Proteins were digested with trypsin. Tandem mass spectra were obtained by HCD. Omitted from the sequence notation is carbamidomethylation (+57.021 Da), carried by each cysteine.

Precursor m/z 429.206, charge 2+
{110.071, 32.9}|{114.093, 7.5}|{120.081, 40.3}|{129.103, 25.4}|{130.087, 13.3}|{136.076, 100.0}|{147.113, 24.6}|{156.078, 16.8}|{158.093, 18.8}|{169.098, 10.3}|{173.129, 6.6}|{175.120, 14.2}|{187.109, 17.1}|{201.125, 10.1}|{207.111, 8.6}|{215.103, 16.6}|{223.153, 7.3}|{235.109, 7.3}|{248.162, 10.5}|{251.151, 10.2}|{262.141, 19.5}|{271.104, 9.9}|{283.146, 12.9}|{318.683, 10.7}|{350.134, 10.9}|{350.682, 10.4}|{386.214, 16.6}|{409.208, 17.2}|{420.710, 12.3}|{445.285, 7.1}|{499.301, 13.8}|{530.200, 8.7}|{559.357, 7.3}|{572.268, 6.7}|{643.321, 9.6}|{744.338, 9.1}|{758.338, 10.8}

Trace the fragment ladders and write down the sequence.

For precursor m/z 429.206 and charge 2+: neutral mass 856.397 Da.

Here is the y series, read from the C-terminus and starting from water plus a proton (19.018):
y1 147.113: +128.095 = K
y2 262.141: +115.028 = D
y3 409.208: +147.067 = F
y4 572.268: +163.060 = Y
y(n) 758.338: +186.070 = a mass that would fit W, or A + D, or E + G
What remains between the final y ion and the whole peptide (MH+)? 99.07 = V

These steps get as far as V<186.070>YFDK, leaving the gaps open.

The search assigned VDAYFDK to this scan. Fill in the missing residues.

186.070: DA, 186.064 by calculation
The whole peptide comes to 856.397 Da, against 856.397 measured.

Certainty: confident
Peak labels:
147.113  y1 +K
262.141  y2 +D
409.208  y3 +F
572.268  y4 +Y
758.338  y6 +DA
215.103  b2 +VD
129.103  y1-H2O
130.087  y1-NH3
187.109  a2
207.111  internal AY-CO
235.109  internal AY
350.134  internal DAY
120.081  imm F
136.076  imm Y